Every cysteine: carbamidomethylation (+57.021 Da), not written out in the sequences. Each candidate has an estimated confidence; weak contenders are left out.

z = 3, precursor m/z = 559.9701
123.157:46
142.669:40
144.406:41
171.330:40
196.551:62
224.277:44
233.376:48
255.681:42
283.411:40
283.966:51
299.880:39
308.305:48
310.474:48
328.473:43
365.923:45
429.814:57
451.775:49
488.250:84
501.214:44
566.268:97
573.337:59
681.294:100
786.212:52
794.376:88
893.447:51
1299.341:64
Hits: {"PTFAALLAVLDNYNR": 0.90}
Mods: none; Monoisotopic mass: 1676.8886 Da; Precursor mass error: -0.1 ppm; Explained intensity: 29%; Cleavages seen: 5 of 14; Protein match: Uridylate-specific endoribonuclease (ENDOU, A0A671TIF3); Species: Sparus aurata; Residues the ladder does not order: P1-A5, L6-A8, N12-R15
Fragment assignments: 488.250 [b5], 566.268 [y4], 681.294 [y5], 794.376 [y6], 893.447 [y7]

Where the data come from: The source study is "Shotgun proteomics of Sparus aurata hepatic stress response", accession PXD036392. The sample was prepared from Sparus aurata. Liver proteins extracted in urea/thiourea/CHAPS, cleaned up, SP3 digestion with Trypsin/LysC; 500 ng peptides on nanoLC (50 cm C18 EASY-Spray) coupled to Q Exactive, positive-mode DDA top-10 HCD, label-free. Enzyme: trypsin. Instrument of acquisition: Q Exactive.